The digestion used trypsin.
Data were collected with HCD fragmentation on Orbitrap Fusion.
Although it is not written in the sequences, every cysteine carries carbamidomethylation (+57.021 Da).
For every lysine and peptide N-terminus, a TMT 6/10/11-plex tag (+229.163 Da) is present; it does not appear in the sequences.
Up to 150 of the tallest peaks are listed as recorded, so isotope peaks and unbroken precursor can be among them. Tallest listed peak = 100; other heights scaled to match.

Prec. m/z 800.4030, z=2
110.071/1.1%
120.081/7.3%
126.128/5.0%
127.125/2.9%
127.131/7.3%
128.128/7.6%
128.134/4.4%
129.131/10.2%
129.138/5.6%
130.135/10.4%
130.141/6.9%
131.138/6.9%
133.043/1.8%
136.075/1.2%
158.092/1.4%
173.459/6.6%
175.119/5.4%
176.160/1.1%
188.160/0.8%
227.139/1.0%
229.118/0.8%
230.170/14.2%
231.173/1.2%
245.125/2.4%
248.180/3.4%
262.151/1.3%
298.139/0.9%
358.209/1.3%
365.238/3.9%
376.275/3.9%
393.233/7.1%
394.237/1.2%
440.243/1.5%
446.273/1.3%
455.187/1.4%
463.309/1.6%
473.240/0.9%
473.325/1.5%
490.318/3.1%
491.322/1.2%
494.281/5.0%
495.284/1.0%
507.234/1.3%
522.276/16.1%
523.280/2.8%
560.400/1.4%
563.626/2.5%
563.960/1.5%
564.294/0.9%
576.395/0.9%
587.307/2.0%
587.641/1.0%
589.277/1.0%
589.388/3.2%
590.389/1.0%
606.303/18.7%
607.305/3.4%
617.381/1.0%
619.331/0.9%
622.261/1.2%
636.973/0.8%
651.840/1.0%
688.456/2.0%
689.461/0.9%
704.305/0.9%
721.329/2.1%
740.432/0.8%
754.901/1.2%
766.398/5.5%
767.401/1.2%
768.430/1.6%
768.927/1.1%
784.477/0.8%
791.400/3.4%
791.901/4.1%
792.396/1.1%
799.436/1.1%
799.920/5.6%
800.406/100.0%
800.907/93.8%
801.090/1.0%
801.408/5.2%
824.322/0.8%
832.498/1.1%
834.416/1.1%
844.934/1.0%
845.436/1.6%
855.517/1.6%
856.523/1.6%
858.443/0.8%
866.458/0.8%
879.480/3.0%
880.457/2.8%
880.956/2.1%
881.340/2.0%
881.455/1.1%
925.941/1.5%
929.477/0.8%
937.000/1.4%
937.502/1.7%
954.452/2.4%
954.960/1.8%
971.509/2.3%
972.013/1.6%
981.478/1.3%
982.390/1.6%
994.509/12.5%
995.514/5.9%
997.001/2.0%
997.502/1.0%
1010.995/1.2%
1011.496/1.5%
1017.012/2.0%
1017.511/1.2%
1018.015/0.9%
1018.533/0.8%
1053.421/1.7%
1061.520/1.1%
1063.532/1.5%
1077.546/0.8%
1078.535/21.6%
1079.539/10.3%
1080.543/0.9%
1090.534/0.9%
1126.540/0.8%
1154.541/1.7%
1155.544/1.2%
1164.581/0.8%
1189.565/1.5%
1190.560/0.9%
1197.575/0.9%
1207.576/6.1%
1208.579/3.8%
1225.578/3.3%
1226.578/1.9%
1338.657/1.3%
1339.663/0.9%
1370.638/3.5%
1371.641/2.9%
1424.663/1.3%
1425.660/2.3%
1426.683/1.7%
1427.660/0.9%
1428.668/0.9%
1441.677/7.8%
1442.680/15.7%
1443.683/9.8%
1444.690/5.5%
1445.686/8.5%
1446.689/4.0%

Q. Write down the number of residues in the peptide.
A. Length: 11 residues.

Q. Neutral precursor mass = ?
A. Using (m/z − 1.00728) × 2, the mass is 1598.791 Da.

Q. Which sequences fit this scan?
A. YEPFLDCALSR
Match probability: 0.99
Also possible: n/a

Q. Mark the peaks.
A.
Imm-F: 120.081
tag reporter: 126.128
tag reporter: 127.125
tag reporter: 127.131
tag reporter: 128.128
tag reporter: 128.134
tag reporter: 129.131
tag reporter: 129.138
tag reporter: 130.135
tag reporter: 130.141
tag reporter: 131.138
Imm-C(cam): 133.043
Imm-Y: 136.075
y1-NH3: 158.092
y1: 175.119
internal-LD: 229.118
tag ion: 230.170
tag ion iso1: 231.173
y2-NH3: 245.125
y2: 262.151
y3-NH3: 358.209
a1: 365.238
b1: 393.233
b1 iso1: 394.237
y4: 446.273
internal-PFLD: 473.240
a2: 494.281
a2 iso1: 495.284
b2: 522.276
b2 iso1: 523.280
y5-NH3: 589.277
y5: 606.303
y5 iso1: 607.305
b3: 619.331
y6-NH3: 704.305
y6: 721.329
b4: 766.398
b4 iso1: 767.401
p-H2O²⁺: 791.400
p-H2O²⁺ iso1: 791.901
p-H2O²⁺ iso2: 792.396
p²⁺: 800.406
p²⁺ iso1: 800.907
p²⁺ iso2: 801.408
y7: 834.416
b5: 879.480
y8: 981.478
b6: 994.509
b6 iso1: 995.514
y9: 1078.535
y9 iso1: 1079.539
y9 iso2: 1080.543
a7: 1126.540
b7: 1154.541
b7 iso1: 1155.544
y10-H2O: 1189.565
y10-H2O iso1: 1190.560
a8: 1197.575
y10: 1207.576
y10 iso1: 1208.579
b8: 1225.578
b8 iso1: 1226.578
b9: 1338.657
b9 iso1: 1339.663